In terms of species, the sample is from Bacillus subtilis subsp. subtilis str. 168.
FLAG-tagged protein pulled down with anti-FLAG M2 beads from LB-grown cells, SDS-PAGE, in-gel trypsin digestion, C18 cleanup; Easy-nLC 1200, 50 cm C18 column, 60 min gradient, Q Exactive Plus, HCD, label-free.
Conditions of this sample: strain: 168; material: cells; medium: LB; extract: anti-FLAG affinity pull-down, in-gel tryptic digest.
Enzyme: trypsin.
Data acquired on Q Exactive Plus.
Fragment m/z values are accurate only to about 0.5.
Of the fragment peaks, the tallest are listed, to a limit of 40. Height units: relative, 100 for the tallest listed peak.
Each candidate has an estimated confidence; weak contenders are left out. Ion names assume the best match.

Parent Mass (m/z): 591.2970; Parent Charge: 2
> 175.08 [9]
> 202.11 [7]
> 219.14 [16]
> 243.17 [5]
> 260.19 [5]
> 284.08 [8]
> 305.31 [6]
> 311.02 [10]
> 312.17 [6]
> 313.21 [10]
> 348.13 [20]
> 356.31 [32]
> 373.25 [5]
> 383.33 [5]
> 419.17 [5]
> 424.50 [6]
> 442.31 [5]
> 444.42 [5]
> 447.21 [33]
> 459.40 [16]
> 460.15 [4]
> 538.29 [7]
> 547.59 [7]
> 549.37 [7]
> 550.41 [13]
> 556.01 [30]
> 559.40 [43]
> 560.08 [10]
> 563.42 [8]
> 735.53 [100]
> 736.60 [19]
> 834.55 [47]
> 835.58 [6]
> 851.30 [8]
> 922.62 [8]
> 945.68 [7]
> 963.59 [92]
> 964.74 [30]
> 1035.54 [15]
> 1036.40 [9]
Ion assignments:
  260.19 y2
  459.40 y4
  735.53 y6
  834.55 y7
  963.59 y8
  556.01 y9(2+)
  219.14 b2
  348.13 b3
  447.21 b4
  851.30 b7
  922.62 b8
  1035.54 b9
  243.17 y2-NH3
  313.21 y3-H2O
  442.31 y4-NH3
  945.68 y8-H2O
  202.11 b2-NH3
  419.17 a4
  736.60 y6+i
  835.58 y7+i
  964.74 y8+i
  1036.40 b9+i
Top hit: AM(+15.99)EVFEQALK
ID confidence: almost certain
Chemical formula: C52H84N12O17S | Mass error: -0.3 ppm | Intensity explained: 72% | Backbone bonds with an ion: 8 of 9 | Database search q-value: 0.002 | Protein match: Small ribosomal subunit protein uS7 (rpsG, P21469) | Taxon: Bacillus subtilis | Measured neutral mass: 1180.579 Da